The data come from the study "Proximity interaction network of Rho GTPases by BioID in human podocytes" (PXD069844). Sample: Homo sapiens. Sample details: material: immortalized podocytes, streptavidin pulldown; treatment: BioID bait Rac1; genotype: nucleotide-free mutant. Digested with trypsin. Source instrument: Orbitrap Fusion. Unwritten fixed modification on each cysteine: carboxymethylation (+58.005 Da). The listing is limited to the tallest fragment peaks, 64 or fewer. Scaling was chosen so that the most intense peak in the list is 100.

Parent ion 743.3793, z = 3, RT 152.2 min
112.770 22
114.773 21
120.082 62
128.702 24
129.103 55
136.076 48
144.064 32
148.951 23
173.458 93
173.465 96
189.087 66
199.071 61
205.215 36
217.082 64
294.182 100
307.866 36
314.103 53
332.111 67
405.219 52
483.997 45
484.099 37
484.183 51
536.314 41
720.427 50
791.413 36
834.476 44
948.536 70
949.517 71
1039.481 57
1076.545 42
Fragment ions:
294.182	y2 +FK
536.314	y4 +LE
720.427	y6 +AL
834.476	y7 +N
217.082	b2 +DT
332.111	b3 +D
1039.481	b9
129.103	y1-H2O
405.219	y3-H2O
199.071	b2-H2O
314.103	b3-H2O
189.087	a2
120.082	immonium F
Sequence: DTDFGLKDFLQNNALLEFK (probable)
PTMs: none; Monoisotopic mass: 2227.1161 Da; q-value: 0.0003; From protein: G-protein-signaling modulator 2 (GPSM2, P81274); Residues: 657-675; Taxon: Homo sapiens; Stretches of unproven order: D1-T2, F4-F9, L10-N12, A14-L15, L16-E17, F18-K19